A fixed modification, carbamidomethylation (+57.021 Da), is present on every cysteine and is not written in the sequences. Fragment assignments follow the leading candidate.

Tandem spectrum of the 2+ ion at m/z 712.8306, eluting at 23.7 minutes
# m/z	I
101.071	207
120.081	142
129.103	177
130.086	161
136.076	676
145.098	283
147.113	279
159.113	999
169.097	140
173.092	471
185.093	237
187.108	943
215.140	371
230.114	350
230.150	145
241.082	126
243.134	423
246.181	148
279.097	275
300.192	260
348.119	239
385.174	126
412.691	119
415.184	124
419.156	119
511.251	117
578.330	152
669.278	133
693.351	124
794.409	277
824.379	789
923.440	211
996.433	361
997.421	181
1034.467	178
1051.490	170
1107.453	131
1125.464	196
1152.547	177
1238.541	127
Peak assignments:
147.11 y_1
511.25 y_4
824.38 y_7
412.69 y_7(2+)
996.43 y_9
1125.46 y_10
1238.54 y_11
187.11 b_2
300.19 b_3
129.10 y_1-18
130.09 y_1-17
1107.45 y_10-18
169.10 b_2-18
159.11 a_2
185.09 int(PS)
215.14 int(LE-28)
243.13 int(LE)
415.18 int(LEGD)
136.08 imm(Y)
Candidate sequences:
#1 SVLEGDPSENYSK: near certain
Mods: none; Chemical formula: C60H93N15O25; Monoisotopic mass: 1423.6467 Da; Precursor mass error: -0.0 ppm; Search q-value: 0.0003; Protein match: DNA mismatch repair protein Msh6 (MSH6, P52701); Position in protein: 525-537; Taxon: Homo sapiens; Peptide ends: one end was not made by the enzyme; Residues the ladder does not order: S1-V2, G5-D6, P7-E9, N10-S12

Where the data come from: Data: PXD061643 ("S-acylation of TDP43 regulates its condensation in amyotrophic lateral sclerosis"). The sample was sourced from Homo sapiens. Conditions of this sample: strain: SH-SY5Y; material: cells; genotype: TurboID-TDP43 wild type; extract: streptavidin pull-down. The proteins had been digested by trypsin. Fragment spectra were generated by HCD and measured on Q Exactive.